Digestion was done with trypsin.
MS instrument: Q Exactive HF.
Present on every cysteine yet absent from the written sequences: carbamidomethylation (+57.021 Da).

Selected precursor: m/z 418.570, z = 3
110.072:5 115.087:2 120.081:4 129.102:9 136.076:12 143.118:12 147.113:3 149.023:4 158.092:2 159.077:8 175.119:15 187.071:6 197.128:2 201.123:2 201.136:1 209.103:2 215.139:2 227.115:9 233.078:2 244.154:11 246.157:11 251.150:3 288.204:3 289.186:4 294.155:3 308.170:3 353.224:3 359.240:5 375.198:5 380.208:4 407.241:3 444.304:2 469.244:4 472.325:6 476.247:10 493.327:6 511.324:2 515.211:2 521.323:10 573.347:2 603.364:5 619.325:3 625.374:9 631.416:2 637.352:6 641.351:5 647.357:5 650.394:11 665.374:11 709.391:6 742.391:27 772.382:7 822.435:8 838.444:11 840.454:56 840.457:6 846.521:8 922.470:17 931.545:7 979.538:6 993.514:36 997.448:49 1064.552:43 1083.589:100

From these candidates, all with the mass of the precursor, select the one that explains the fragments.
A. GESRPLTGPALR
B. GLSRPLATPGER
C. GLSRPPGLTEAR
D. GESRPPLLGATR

Choice C, GLSRPPGLTEAR. Count of matched b and y ions: 4 for A, 3 for B, 7 for C and 2 for D.

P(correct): 99%
Marked peaks:
ion	m/z
y(1)	175.119
y(2)	246.157
y(3)	375.198
y(4)	476.247
y(8)	840.457
y(10)	1083.589
b(7)	665.374
y(1)-NH3	158.092
y(9)-NH3	979.538
b(7)-H2O	647.357
a(2)	143.118